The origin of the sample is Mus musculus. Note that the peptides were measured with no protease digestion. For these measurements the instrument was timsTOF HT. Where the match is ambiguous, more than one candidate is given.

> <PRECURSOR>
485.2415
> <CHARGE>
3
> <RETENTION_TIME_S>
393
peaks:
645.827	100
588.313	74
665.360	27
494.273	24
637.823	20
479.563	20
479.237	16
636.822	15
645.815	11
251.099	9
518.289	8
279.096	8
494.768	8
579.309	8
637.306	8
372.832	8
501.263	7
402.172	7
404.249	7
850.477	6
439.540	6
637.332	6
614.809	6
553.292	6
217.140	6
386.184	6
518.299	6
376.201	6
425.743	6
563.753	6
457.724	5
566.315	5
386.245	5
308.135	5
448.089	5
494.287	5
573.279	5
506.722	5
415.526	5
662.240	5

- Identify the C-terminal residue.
  K, that is, lysine.

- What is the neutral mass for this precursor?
  It is 1452.703 Da, since (m/z − 1.00728) × 3 gives that value.

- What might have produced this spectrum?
  YDSTHGKFNGTVK
ID confidence: 99%

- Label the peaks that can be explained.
  251.099 a2 | 279.096 b2 | 386.245 y4-H2O | 404.249 y4 | 425.743 y8²⁺ | 479.237 precursor-H2O³⁺ | 479.563 precursor-NH3³⁺ | 494.273 y9²⁺ | 501.263 y5-NH3 | 518.289 y5 | 579.309 y11-H2O²⁺ | 588.313 y11²⁺ | 636.822 y12-H2O²⁺ | 637.306 y12-NH3²⁺ | 645.827 y12²⁺ | 665.360 y6 | 850.477 y8

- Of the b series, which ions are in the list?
  b2.

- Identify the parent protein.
  Glyceraldehyde-3-phosphate dehydrogenase (Gapdh, P16858), residues 47 to 59 (other genes whose proteins hold it: 2).

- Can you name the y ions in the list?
  y4, y5, y6, y8, y9, y11 and y12.

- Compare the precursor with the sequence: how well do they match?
  The theoretical m/z is 485.2405, which gives an error of +2.0 ppm.